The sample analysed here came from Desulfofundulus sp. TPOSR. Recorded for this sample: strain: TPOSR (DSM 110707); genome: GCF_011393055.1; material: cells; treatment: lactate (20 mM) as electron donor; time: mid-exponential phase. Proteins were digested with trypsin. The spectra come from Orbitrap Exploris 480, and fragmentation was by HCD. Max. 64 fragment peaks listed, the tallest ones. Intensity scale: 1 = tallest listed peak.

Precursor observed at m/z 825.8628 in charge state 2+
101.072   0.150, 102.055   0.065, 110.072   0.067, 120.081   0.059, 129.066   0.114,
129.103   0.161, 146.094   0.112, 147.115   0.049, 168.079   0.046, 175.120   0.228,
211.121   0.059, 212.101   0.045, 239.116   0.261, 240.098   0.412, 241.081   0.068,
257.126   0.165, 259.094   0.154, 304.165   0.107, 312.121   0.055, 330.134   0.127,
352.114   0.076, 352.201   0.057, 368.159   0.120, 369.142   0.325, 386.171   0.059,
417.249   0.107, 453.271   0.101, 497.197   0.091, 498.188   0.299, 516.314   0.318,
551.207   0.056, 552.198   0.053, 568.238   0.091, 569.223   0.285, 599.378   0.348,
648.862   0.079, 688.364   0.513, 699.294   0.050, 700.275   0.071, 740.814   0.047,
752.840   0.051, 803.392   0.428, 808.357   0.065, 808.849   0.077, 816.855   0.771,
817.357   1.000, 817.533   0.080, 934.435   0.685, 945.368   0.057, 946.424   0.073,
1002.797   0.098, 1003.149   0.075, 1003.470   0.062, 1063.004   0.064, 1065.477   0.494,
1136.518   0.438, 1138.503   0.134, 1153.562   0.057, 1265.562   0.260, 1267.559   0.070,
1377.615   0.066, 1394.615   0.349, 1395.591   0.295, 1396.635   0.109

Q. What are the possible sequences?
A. {"QQEEAMMDGDVLER": "99%"}

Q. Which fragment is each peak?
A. 101.072: a1 | 102.055: imm E | 175.120: y1 | 239.116: b2-H2O | 240.098: b2-NH3 | 257.126: b2 | 259.094: int(EE) | 304.165: y2 | 312.121: int(EEA-H2O) | 330.134: int(EEA) | 368.159: b3-H2O | 369.142: b3-NH3 | 386.171: b3 | 417.249: y3 | 497.197: b4-H2O | 498.188: b4-NH3 | 516.314: y4 | 568.238: b5-H2O | 569.223: b5-NH3 | 688.364: y6 | 700.275: b6-NH3 | 752.840: y13-H2O^2+ | 803.392: y7 | 816.855: p-H2O^2+ | 817.357: p-NH3^2+ | 934.435: y8 | 1065.477: y9 | 1136.518: y10 | 1265.562: y11 | 1394.615: y12

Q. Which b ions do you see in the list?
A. b2 and b3.